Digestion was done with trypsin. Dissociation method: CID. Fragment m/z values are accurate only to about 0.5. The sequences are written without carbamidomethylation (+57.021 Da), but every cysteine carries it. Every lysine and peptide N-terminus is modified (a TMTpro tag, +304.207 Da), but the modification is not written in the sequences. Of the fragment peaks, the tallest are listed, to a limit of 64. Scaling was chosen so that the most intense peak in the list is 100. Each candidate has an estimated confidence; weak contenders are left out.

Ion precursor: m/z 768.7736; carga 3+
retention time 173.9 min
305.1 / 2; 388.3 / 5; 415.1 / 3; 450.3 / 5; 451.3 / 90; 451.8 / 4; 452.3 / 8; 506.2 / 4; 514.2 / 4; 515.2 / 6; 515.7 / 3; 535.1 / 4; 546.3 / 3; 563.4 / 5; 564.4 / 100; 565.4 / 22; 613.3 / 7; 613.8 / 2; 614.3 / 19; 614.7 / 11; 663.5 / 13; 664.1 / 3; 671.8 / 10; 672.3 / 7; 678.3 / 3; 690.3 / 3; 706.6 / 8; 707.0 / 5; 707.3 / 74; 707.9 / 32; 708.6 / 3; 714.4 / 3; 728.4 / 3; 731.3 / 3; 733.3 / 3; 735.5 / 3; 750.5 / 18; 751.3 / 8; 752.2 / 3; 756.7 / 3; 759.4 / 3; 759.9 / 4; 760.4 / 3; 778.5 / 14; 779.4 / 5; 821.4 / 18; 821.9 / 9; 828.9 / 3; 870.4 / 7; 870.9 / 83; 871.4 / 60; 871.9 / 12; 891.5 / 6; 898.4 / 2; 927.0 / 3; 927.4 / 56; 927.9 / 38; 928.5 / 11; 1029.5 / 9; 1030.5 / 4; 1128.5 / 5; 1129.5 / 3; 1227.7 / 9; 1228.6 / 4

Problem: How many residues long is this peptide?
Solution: It has 15 residues.

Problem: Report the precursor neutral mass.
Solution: 2303.299 Da, i.e. (m/z − 1.00728) × 3.

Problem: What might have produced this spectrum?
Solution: EFFSTIVVDAIDVLK (prob. 90%)

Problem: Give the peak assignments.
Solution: {"y1": 451.3, "y2": 564.4, "y3": 663.5, "y4": 778.5, "y5": 891.5, "b3": 728.4, "b6": 1029.5, "b8": 1227.7, "b8++": 614.3, "b9++": 671.8, "b10++": 707.3, "b12++": 821.4, "b13++": 870.9, "b14++": 927.4, "y2 M+1": 565.4, "y4 M+1": 779.4, "b6 M+1": 1030.5, "b8 M+1": 1228.6}

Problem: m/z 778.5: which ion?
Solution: Ion: y4. m/z: 778.5. Corresponds to the last 4 residues (DVLK), charge 1+.

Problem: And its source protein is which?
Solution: DNA-dependent protein kinase catalytic subunit (PRKDC, P78527), residues 1838 to 1852.